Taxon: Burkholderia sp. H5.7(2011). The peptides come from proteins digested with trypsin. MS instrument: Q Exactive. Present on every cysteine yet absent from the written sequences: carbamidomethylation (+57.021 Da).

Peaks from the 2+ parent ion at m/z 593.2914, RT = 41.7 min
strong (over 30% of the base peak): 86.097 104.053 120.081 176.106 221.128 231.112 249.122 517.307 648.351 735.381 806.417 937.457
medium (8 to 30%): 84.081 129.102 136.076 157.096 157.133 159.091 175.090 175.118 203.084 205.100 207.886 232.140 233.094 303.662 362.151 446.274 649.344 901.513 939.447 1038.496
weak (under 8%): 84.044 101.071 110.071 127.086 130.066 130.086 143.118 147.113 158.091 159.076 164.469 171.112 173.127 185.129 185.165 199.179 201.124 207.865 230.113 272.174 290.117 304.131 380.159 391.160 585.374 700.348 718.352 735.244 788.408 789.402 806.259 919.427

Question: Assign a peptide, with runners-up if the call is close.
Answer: FTMASMATLGR
P(correct): 99%

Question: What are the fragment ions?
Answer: 86.097 -> immonium L/I; 104.053 -> immonium M; 120.081 -> immonium F; 143.118 -> internal-LG-CO; 158.091 -> y1-NH3; 159.076 -> internal-AS; 171.112 -> internal-LG; 175.090 -> internal-MA-CO; 175.118 -> y1; 203.084 -> internal-MA; 205.100 -> internal-TM-CO; 221.128 -> a2; 231.112 -> b2-H2O; 232.140 -> y2; 233.094 -> internal-TM; 249.122 -> b2; 290.117 -> internal-MAS; 304.131 -> internal-TMA; 362.151 -> b3-H2O; 380.159 -> b3; 446.274 -> y4; 517.307 -> y5; 648.351 -> y6; 718.352 -> y7-NH3; 735.381 -> y7; 788.408 -> y8-H2O; 806.417 -> y8; 937.457 -> y9; 1038.496 -> y10

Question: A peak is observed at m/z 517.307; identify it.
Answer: The ion at m/z 517.307 is y5, corresponding to the last 5 residues (ATLGR), charge 1+.

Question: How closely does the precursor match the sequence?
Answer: From the calculated m/z, 593.2914, an error of 0.0 ppm follows.

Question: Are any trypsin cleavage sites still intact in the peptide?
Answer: None.

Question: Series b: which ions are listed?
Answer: b2 and b3.